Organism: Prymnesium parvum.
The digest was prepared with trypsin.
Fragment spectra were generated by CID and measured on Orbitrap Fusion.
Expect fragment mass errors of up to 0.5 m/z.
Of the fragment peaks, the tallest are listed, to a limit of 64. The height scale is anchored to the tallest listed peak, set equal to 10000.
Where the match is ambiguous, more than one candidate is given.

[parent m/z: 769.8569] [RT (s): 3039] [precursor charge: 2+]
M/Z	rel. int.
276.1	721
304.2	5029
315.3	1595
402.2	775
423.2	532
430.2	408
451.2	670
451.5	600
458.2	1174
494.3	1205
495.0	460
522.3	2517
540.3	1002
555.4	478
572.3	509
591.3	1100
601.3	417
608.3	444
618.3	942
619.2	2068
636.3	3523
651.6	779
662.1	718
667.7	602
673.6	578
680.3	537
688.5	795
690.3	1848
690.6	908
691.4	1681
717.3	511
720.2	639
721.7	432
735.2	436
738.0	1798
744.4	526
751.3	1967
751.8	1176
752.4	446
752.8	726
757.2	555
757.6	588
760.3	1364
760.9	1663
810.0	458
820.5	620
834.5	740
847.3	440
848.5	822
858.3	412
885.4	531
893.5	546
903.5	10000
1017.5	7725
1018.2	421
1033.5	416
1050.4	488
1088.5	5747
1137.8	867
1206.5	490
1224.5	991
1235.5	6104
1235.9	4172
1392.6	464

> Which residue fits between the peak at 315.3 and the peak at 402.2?
The spacing comes out at 86.9. That corresponds to serine (S), residue mass 87.0.

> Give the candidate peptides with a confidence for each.
1. M[Oxidation]GVFANPTSESSPAK (prob. 99%)

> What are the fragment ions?
276.1 [a3], 304.2 [b3], 315.3 [y3], 402.2 [y4], 423.2 [a4], 451.2 [b4], 494.3 [a5], 522.3 [b5], 601.3 [y6-NH3], 608.3 [a6], 618.3 [y6 or b6-H2O], 619.2 [b6-NH3], 636.3 [b6], 760.9 [precursor-H2O++], 834.5 [b8], 885.4 [y9-H2O], 893.5 [a9], 903.5 [y9], 1017.5 [y10], 1033.5 [b10-NH3], 1050.4 [b10], 1088.5 [y11], 1206.5 [b12-H2O], 1224.5 [b12], 1235.5 [y12], 1392.6 [b14]

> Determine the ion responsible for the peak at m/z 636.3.
The ion at m/z 636.3 is b6, corresponding to the first 6 residues (MGVFAN), charge 1+.

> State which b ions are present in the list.
b3, b4, b5, b6, b8, b10, b12 and b14.

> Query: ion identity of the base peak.
mz=903.5; ion=y9; description=the last 9 residues (PTSESSPAK), charge 1+

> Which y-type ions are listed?
y3, y4, y9, y10, y11 and y12.